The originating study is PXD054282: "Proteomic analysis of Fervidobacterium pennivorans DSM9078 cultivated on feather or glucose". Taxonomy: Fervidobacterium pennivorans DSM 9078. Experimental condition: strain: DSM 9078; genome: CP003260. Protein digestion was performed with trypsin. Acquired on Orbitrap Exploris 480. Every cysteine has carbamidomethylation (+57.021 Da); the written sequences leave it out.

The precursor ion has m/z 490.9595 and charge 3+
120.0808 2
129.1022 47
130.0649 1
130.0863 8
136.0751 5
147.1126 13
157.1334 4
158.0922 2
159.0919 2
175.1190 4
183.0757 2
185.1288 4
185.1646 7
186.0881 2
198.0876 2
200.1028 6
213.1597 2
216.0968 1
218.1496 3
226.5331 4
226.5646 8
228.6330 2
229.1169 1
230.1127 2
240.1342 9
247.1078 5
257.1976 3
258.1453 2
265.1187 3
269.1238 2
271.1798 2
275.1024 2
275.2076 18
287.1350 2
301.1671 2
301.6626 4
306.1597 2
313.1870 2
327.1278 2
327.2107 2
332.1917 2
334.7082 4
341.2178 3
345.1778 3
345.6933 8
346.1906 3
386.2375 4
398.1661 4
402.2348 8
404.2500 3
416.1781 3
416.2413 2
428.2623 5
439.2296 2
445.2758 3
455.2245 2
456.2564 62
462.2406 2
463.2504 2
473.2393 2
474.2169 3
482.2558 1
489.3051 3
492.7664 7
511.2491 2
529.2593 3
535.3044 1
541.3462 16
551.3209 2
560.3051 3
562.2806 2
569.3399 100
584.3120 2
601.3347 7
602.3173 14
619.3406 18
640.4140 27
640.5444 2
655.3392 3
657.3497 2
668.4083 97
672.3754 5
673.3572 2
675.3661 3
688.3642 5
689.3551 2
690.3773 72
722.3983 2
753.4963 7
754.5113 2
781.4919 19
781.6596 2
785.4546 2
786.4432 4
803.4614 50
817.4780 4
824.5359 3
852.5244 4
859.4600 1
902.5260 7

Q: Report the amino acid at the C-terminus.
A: Lysine, i.e. K.

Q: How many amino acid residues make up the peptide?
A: 13 residues.

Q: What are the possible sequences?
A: RIGEIVIAQSEKK
Assignment confidence: 0.99

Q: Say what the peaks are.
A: 147.1126 is y1, 275.2076 is y2, 404.2500 is y3, 619.3406 is y5, 690.3773 is y6, 345.6933 is y6²⁺, 803.4614 is y7, 402.2348 is y7²⁺, 902.5260 is y8, 327.2107 is b3, 456.2564 is b4, 228.6330 is b4²⁺, 569.3399 is b5, 668.4083 is b6, 334.7082 is b6²⁺, 781.4919 is b7, 852.5244 is b8, 129.1022 is y1-H2O, 130.0863 is y1-NH3, 257.1976 is y2-H2O, 386.2375 is y3-H2O, 602.3173 is y5-NH3, 301.1671 is y5-H2O²⁺, 301.6626 is y5-NH3²⁺, 673.3572 is y6-NH3, 785.4546 is y7-H2O, 439.2296 is b4-NH3, 428.2623 is a4, 541.3462 is a5, 640.4140 is a6, 753.4963 is a7, 824.5359 is a8, 157.1334 is int. IA-CO, 185.1288 is int. IA, 185.1646 is int. IV-CO, 198.0876 is int. QS-H2O, 200.1028 is int. AQ, 213.1597 is int. IV, 216.0968 is int. QS, 240.1342 is int. EK-H2O, 258.1453 is int. EK, 269.1238 is int. AQS-H2O, 287.1350 is int. AQS, 313.1870 is int. IAQ, 345.1778 is int. SEK, 416.1781 is int. AQSE

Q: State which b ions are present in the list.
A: b3, b4, b5, b6, b7 and b8.

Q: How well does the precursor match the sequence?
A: m/z calculated: 490.9595. Resulting error: +0.1 ppm.

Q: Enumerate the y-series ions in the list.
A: y1, y2, y3, y5, y6, y7 and y8.